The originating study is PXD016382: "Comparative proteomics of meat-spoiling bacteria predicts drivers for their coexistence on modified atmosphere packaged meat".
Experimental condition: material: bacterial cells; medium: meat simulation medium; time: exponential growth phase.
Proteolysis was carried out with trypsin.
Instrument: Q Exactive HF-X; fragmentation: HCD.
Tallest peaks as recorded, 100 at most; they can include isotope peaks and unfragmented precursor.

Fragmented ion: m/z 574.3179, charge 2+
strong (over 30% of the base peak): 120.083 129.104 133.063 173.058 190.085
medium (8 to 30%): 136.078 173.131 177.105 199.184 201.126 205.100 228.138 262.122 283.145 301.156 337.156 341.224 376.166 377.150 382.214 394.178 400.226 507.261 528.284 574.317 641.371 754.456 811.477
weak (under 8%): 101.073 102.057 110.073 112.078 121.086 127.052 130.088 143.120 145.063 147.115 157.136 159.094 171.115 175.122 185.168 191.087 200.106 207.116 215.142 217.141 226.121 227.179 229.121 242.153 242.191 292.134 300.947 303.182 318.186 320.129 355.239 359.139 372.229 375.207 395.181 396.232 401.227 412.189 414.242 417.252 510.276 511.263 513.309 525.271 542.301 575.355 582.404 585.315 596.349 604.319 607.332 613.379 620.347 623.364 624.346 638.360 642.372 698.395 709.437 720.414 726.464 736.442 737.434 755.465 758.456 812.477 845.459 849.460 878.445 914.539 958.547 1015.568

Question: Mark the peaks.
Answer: 133.063: y1; 190.085: y2; 337.156: y3; 394.178: y4; 507.261: y5; 620.347: y6; 173.058: b2; 301.156: b3; 400.226: b4; 528.284: b5; 641.371: b6; 754.456: b7; 811.477: b8; 958.547: b9; 1015.568: b10; 320.129: y3-NH3; 376.166: y4-H2O; 377.150: y4-NH3; 283.145: b3-H2O; 382.214: b4-H2O; 510.276: b5-H2O; 511.263: b5-NH3; 623.364: b6-H2O; 624.346: b6-NH3; 736.442: b7-H2O; 737.434: b7-NH3; 145.063: a2; 372.229: a4; 613.379: a6; 726.464: a7; 574.317: precursor++; 143.120: int. IG-CO; 171.115: int. IG; 177.105: int. GF-CO; 199.184: int. LI-CO; 205.100: int. GF; 227.179: int. LI; 228.138: int. VQ; 242.153: int. QL; 262.122: int. GFG; 318.186: int. IGF; 341.224: int. VQL; 355.239: int. QLI; 375.207: int. IGFG; 101.073: imm Q; 120.083: imm F; 121.086: imm F iso1; 191.087: y2 iso1; 395.181: y4 iso1; 401.227: b4 iso1; 642.372: b6 iso1; 755.465: b7 iso1; 812.477: b8 iso1

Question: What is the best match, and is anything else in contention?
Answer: GDKVQLIGFGN
Probability correct: 99%

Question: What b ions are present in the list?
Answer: b2, b3, b4, b5, b6, b7, b8, b9 and b10.

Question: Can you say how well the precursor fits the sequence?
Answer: Compared with the calculated m/z (574.3089), the error amounts to +15.6 ppm.